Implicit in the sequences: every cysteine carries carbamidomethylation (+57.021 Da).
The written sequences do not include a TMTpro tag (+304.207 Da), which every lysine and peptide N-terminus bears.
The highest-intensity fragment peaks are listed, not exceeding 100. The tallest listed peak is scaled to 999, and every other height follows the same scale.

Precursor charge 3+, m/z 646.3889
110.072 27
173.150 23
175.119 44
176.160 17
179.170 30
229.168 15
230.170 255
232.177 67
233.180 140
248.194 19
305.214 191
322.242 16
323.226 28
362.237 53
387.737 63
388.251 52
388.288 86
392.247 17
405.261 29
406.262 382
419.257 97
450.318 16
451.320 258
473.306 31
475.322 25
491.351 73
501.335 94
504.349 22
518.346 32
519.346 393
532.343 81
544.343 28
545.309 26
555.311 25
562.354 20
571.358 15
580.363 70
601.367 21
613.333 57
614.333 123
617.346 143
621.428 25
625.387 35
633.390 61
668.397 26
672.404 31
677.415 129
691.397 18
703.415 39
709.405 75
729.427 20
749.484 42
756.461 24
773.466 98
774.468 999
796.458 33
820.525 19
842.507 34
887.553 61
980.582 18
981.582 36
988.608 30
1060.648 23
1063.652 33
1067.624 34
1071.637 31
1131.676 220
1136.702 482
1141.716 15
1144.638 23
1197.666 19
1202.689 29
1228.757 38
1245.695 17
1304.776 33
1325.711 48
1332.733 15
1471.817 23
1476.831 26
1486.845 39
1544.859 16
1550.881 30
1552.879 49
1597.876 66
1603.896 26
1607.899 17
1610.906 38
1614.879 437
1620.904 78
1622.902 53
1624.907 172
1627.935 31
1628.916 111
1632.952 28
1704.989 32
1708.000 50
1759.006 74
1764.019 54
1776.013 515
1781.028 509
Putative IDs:
1. NLTYKEEK (prob. 0.90)
Mods: only the fixed ones
Formula: C69[13C]21H148N14[15N]6O25
Calculated monoisotopic mass: 1936.1451 Da
Error: -0.1 ppm
Intensity explained: 13%
Bonds covered: 7 of 7
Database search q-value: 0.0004
Protein: Ankyrin repeat domain-containing protein 1 (ANKRD1, A0A9F2MYA0)
Protein's organism: Python bivittatus
Precursor neutral mass: 1936.145 Da
Residues the ladder does not order: none
Ion assignments: 451.320 y1, 580.363 y2, 709.405 y3, 1141.716 y4, 571.358 y4(2+), 1304.776 y5, 703.415 y6(2+), 419.257 b1, 532.343 b2, 633.390 b3, 796.458 b4, 1228.757 b5, 1486.845 b7, 562.354 y2-H2O, 691.397 y3-H2O, 504.349 a2, 305.214 cleaved tag

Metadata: The material is from Python bivittatus. Sample details: material: heart ventricle tissue; mixed: pooled feeding timepoints (TMT multiplex). Cleaved with trypsin. MS used: Q Exactive HF-X. These are deconvoluted peaks, so an ion of higher charge, the precursor included, can appear at its 1+ m/z.